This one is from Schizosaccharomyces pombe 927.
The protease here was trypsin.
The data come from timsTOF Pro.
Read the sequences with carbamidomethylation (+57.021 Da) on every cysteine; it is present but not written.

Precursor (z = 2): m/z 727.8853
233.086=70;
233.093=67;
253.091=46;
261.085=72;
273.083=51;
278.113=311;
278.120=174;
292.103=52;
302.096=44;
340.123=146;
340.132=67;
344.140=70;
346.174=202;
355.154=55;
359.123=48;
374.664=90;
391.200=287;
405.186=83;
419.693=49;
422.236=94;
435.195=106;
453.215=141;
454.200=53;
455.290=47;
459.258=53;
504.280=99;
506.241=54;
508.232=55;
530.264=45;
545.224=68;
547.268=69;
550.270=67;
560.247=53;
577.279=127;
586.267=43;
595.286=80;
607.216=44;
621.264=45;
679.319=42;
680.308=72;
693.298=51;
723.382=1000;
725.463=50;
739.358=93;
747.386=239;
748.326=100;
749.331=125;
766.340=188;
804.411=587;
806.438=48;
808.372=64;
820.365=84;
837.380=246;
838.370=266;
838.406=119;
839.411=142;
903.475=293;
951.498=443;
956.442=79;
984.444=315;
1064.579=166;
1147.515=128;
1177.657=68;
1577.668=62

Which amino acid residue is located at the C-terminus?
Residue: lysine (K).

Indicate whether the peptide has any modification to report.
Negative.

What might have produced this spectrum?
  YNIILDPGFGFAK [99%]

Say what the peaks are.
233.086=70 [n/a];
233.093=67 [n/a];
253.091=46 [n/a];
261.085=72 [b2-NH3];
273.083=51 [n/a];
278.113=311 [b2];
278.120=174 [n/a];
292.103=52 [n/a];
302.096=44 [n/a];
340.123=146 [n/a];
340.132=67 [n/a];
344.140=70 [n/a];
346.174=202 [n/a];
355.154=55 [n/a];
359.123=48 [n/a];
374.664=90 [n/a];
391.200=287 [b3];
405.186=83 [n/a];
419.693=49 [n/a];
422.236=94 [y4];
435.195=106 [n/a];
453.215=141 [n/a];
454.200=53 [n/a];
455.290=47 [n/a];
459.258=53 [n/a];
504.280=99 [b4];
506.241=54 [internal PGFGF];
508.232=55 [n/a];
530.264=45 [n/a];
545.224=68 [n/a];
547.268=69 [n/a];
550.270=67 [n/a];
560.247=53 [n/a];
577.279=127 [internal PGFGFA];
586.267=43 [n/a];
595.286=80 [n/a];
607.216=44 [n/a];
621.264=45 [n/a];
679.319=42 [n/a];
680.308=72 [n/a];
693.298=51 [n/a];
723.382=1000 [y7];
725.463=50 [n/a];
739.358=93 [n/a];
747.386=239 [n/a];
748.326=100 [n/a];
749.331=125 [n/a];
766.340=188 [n/a];
804.411=587 [n/a];
806.438=48 [n/a];
808.372=64 [n/a];
820.365=84 [n/a];
837.380=246 [n/a];
838.370=266 [n/a];
838.406=119 [y8];
839.411=142 [n/a];
903.475=293 [n/a];
951.498=443 [y9];
956.442=79 [n/a];
984.444=315 [n/a];
1064.579=166 [y10];
1147.515=128 [n/a];
1177.657=68 [y11];
1577.668=62 [n/a]